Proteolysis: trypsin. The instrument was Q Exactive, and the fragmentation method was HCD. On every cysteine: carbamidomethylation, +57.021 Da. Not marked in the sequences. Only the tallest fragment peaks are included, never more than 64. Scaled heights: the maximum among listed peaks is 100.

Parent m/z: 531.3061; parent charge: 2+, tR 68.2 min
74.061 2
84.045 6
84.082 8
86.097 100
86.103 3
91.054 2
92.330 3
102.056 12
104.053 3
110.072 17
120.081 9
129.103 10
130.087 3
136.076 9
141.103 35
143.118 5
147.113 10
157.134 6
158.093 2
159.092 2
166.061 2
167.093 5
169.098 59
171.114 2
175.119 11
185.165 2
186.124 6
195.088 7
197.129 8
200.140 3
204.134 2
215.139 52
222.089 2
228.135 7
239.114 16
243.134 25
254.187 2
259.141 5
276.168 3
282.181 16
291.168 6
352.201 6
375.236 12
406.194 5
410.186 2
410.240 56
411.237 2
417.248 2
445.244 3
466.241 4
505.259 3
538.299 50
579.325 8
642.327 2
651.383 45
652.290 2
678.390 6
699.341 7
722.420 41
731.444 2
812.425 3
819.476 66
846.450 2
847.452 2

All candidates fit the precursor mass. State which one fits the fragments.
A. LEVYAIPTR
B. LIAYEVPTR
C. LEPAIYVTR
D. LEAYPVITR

Answer: C
Count of matched b and y ions: 6 for A, 2 for B, 9 for C and 5 for D.

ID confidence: 0.99
Labelled peaks: 74.06 immonium T, 84.05 immonium E-18, 86.10 immonium L/I, 102.06 immonium E, 136.08 immonium Y, 141.10 int PA-28, 158.09 y1-17, 169.10 int PA, 175.12 y1, 215.14 a2, 243.13 b2, 259.14 y2-17, 276.17 y2, 282.18 int PAI, 375.24 y3, 410.24 y7^2+, 445.24 int PAIY, 538.30 y4, 651.38 y5, 722.42 y6, 819.48 y7